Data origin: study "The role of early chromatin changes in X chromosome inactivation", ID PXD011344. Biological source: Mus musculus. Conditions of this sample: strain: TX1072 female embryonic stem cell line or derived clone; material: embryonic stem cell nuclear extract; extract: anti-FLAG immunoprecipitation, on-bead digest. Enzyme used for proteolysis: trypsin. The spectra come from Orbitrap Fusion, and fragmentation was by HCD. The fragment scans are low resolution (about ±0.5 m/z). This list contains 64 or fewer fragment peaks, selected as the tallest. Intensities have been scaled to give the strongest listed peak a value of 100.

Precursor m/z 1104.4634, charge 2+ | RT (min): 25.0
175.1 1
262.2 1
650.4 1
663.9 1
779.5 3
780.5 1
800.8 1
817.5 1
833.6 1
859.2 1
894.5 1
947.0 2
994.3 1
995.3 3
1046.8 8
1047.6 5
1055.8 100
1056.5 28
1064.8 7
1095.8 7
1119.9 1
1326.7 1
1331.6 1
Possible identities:
- SRVNSSGES(ph)GGESDEFLQSR (40%)
- SRVNSSGESGGES(ph)DEFLQSR (30%)
- S(ph)RVNSSGESGGESDEFLQSR (5%)
- SRVNS(ph)SGESGGESDEFLQSR (5%)
The doubt is over which residue is modified.
Neutral mass: 2206.912 Da
What each peak is (best match): 262.2: y2, 650.4: y5, 779.5: y6, 780.5: y6 M+1, 817.5: b8, 894.5: y7, 1055.8: prec-H3PO4^2, 1095.8: prec-H2O^2, 1331.6: b14-H3PO4